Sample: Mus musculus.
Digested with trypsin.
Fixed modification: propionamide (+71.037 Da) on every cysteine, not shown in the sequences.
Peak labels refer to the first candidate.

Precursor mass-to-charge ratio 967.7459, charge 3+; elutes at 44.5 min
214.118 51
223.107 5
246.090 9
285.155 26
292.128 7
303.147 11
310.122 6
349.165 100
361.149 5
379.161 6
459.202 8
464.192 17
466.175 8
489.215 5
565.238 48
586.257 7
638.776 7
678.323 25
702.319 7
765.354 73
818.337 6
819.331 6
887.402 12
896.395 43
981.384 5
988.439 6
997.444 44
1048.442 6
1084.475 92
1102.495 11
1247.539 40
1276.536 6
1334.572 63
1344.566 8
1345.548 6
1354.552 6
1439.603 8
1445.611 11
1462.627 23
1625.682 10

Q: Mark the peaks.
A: 349.165 -> y2, 464.192 -> y3, 565.238 -> y4, 678.323 -> y5, 765.354 -> y6, 896.395 -> y7, 997.444 -> y8, 1084.475 -> y9, 1247.539 -> y10, 1334.572 -> y11, 1462.627 -> y12, 1625.682 -> y13, 1344.566 -> y22(2+), 214.118 -> b2, 285.155 -> b3, 459.202 -> b4, 702.319 -> b6, 887.402 -> b8, 1102.495 -> b10, 1276.536 -> b11, 638.776 -> b11(2+), 1439.603 -> b12, 1445.611 -> y12-NH3, 819.331 -> b14-NH3(2+), 246.090 -> AC internal, 292.128 -> YQ internal, 303.147 -> CK internal, 361.149 -> YQS-H2O internal, 379.161 -> YQS internal, 466.175 -> CYQ internal, 489.215 -> ACKN[+0.9840] internal

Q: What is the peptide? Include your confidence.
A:
  NVACKN[+0.9840]GQTNCYQSYSTMSITDCR [0.95]